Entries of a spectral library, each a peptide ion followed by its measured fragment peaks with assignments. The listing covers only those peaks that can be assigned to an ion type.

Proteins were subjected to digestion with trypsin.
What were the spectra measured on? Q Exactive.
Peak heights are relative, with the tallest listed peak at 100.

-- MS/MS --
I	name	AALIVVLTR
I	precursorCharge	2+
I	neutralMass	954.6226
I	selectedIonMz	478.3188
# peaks
115.087;10.8 <a(2)>
143.081;15.1 <b(2)>
158.093;1.0 <y(1)-NH3>
175.119;11.7 <y(1)>
185.130;2.0 <internal-AL>
185.165;4.3 <internal-IV-CO>
199.145;3.9 <internal-VV>
199.180;16.8 <internal-LI-CO>
213.160;3.1 <internal-IV>
215.138;1.4 <internal-LT>
227.176;7.5 <internal-LI>
256.165;35.2 <b(3)>
259.139;7.0 <y(2)-NH3>
276.168;4.8 <y(2)>
312.229;1.3 <internal-IVV>
326.244;1.6 <internal-LIV>
341.256;4.6 <a(4)>
369.249;3.8 <b(4)>
372.225;4.1 <y(3)-NH3>
389.253;10.0 <y(3)>
425.312;1.0 <internal-LIVV>
468.322;1.1 <b(5)>
471.297;1.2 <y(4)-NH3>
488.319;36.2 <y(4)>
569.372;1.0 <y(5)-H2O>
570.366;1.6 <y(5)-NH3>
587.388;100.0 <y(5)>
700.472;46.1 <y(6)>
813.553;13.7 <y(7)>
884.592;1.2 <y(8)>
Certainty: near certain

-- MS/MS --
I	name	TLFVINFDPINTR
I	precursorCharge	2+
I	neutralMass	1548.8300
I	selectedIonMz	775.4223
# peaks
120.081;33.8 <Imm-F>
175.119;4.4 <y(1)>
185.165;1.3 <internal-VI-CO>
187.144;27.9 <a(2)>
213.160;1.3 <internal-VI>
215.139;52.1 <b(2)>
219.149;17.0 <internal-FV-CO>
228.135;3.7 <internal-IN>
247.144;10.8 <internal-FV>
261.159;3.7 <internal-LF>
276.167;1.2 <y(2)>
327.204;1.1 <internal-VIN>
344.198;1.7 <b(3)-H2O>
360.227;1.6 <internal-LFV>
362.207;42.5 <b(3)>
373.186;1.7 <y(3)-NH3>
390.212;3.4 <y(3)>
433.280;6.0 <a(4)>
443.264;3.5 <b(4)-H2O>
461.275;12.8 <b(4)>
583.319;4.0 <y(5)-NH3>
600.346;100.0 <y(5)>
715.372;11.2 <y(6)>
862.444;13.7 <y(7)>
959.451;4.7 <y(8)-NH3>
976.482;38.9 <y(8)>
1072.542;1.8 <y(9)-NH3>
1089.568;36.3 <y(9)>
1188.631;14.6 <y(10)>
Certainty: near certain

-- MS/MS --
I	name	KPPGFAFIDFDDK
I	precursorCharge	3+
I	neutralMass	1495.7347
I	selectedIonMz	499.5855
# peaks
120.081;100.0 <Imm-F>
129.102;19.6 <y(1)-H2O>
130.086;5.3 <y(1)-NH3>
147.113;14.4 <y(1)>
155.081;3.3 <internal-PG>
177.102;42.9 <internal-GF-CO>
205.097;10.7 <internal-GF>
244.131;3.2 <y(2)-H2O>
262.141;21.6 <y(2)>
373.187;3.6 <internal-PGFA>
377.167;9.6 <y(3)>
378.130;3.3 <internal-DFD>
399.205;4.3 <internal-PPGF>
470.239;16.1 <internal-PPGFA>
524.233;10.1 <y(4)>
527.300;12.7 <b(5)>
598.332;19.8 <b(6)>
617.308;4.2 <internal-PPGFAF>
639.260;36.9 <y(5)>
717.404;4.3 <a(7)>
745.408;26.0 <b(7)>
752.349;13.7 <y(6)>
Certainty: near certain

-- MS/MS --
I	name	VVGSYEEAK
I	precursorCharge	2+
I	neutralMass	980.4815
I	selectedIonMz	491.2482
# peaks
102.056;5.8 <Imm-E>
129.103;69.2 <y(1)-H2O>
130.086;14.7 <y(1)-NH3>
136.076;14.7 <Imm-Y>
147.113;19.8 <y(1)>
171.149;100.0 <a(2)>
199.144;24.4 <b(2)>
218.151;19.0 <y(2)>
329.183;14.1 <y(3)-H2O>
347.192;12.5 <y(3)>
476.237;5.6 <y(4)>
765.340;4.4 <y(7)-H2O>
783.353;93.7 <y(7)>
882.426;17.8 <y(8)>
Certainty: near certain